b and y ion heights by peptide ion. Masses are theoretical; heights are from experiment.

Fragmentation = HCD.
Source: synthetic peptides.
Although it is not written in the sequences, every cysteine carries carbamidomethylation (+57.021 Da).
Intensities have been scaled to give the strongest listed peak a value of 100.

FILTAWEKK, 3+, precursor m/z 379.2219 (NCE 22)
147.113	3	y1
261.160	14	b2
275.208	7	y2
295.668	2	y4²⁺
331.187	3	y5²⁺
381.711	14	y6²⁺
404.250	3	y3
438.253	100	y7²⁺
494.795	19	y8²⁺
590.330	8	y4
661.367	18	y5
762.414	16	y6
875.499	1	y7

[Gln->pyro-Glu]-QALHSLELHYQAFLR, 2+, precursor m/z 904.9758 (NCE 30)
175.119	27	y1
288.203	11	y2
433.219	94	b4
435.271	16	y3
506.309	23	y4
520.251	62	b5
524.290	2	y8²⁺
633.336	28	b6
634.367	36	y5
645.354	4	y10²⁺
652.325	5	b11²⁺
687.844	10	b12²⁺
688.870	23	y11²⁺
757.399	73	y12²⁺
761.378	5	b13²⁺
762.378	79	b7
797.430	65	y6
813.941	13	y13²⁺
875.462	47	b8
934.489	100	y7
1012.521	27	b9
1047.573	71	y8
1175.584	11	b10
1176.616	74	y9
1289.700	44	y10
1303.643	9	b11
1374.680	7	b12
1376.732	79	y11
1513.791	3	y12
1521.749	3	b13
1634.833	5	b14

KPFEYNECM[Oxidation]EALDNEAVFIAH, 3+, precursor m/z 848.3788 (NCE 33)
156.077	100	y1
226.155	17	b2
227.114	77	y2
340.198	34	y3
373.223	10	b3
390.190	1	b6²⁺
454.711	12	b7²⁺
487.266	56	y4
502.266	15	b4
534.726	6	b8²⁺
586.335	21	y5
608.244	11	b9²⁺
657.372	22	y6
665.329	15	b5
672.765	15	b10²⁺
708.284	8	b11²⁺
779.372	16	b6
786.414	8	y7
900.457	11	y8
908.415	30	b7
943.882	3	b15²⁺
1015.484	24	y9
1068.446	18	b8
1128.568	13	y10
1199.605	4	y11
1215.481	5	b9
1328.648	2	y12
1344.524	3	b10
1415.561	6	b11

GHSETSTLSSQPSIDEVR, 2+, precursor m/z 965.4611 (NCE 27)
175.119	12	y1
195.088	72	b2
274.187	13	y2
282.120	18	b3
403.230	10	y3
411.162	15	b4
512.210	15	b5
518.257	9	y4
599.242	10	b6
700.290	9	b7
718.373	7	y6
813.374	29	b8
815.426	100	y7
900.406	13	b9
936.950	7	y17²⁺
943.484	17	y8
987.438	8	b10
1030.516	35	y9
1115.496	27	b11
1117.548	70	y10
1230.632	29	y11
1331.680	23	y12
1418.712	27	y13
1519.760	26	y14
1648.802	10	y15
1735.834	31	y16

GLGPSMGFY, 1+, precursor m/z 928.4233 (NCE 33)
171.113	4	b2
182.081	6	y1
228.134	8	b3
329.150	14	y2
386.171	6	y3
412.219	12	b5
517.212	9	y4
543.260	9	b6
600.281	8	b7
604.244	5	y5
701.296	100	y6
747.349	6	b8
758.318	65	y7